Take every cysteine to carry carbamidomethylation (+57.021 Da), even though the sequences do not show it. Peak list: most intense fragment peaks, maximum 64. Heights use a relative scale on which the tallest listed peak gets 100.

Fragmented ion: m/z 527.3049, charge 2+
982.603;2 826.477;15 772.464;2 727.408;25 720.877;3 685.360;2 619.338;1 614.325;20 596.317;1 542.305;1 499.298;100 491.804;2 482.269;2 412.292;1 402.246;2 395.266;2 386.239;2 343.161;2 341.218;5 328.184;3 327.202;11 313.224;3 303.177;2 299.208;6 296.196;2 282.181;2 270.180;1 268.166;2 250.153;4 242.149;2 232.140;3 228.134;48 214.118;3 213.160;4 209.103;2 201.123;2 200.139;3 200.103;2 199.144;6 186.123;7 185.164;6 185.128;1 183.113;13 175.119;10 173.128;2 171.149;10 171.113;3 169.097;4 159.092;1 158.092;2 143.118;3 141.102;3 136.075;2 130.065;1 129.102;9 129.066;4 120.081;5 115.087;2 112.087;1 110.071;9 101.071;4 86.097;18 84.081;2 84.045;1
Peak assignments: 175.119 y1; 232.140 y2; 402.246 y4; 499.298 y5; 250.153 y5²⁺; 614.325 y6; 727.408 y7; 826.477 y8; 129.066 b2; 228.134 b3; 327.202 b4; 158.092 y1-NH3; 482.269 y5-NH3; 596.317 y6-H2O; 101.071 a2; 200.139 a3; 299.208 a4; 141.102 int(PA-CO); 143.118 int(AV-CO); 169.097 int(PA); 171.113 int(AV); 171.149 int(VV-CO); 185.164 int(VL-CO); 199.144 int(VV); 213.160 int(VL); 268.166 int(PAV); 270.180 int(AVV); 328.184 int(VLD); 86.097 Imm-L/I; 112.087 Imm-R-NH3
Peptide call: GAVVLDPAVGR (prob. 99%)
Formula: C46H80N14O14
Theoretical neutral mass: 1052.5978 Da
Protein's organism: Frankia alni
Residues whose order the peaks leave open: G1-A2, A8-V9

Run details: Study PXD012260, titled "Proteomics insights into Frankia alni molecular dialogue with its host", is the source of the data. The material is from Frankia alni ACN14a. Sample details: strain: ACN14a. The protein sample was treated with trypsin for digestion. What were the spectra measured on? Q Exactive.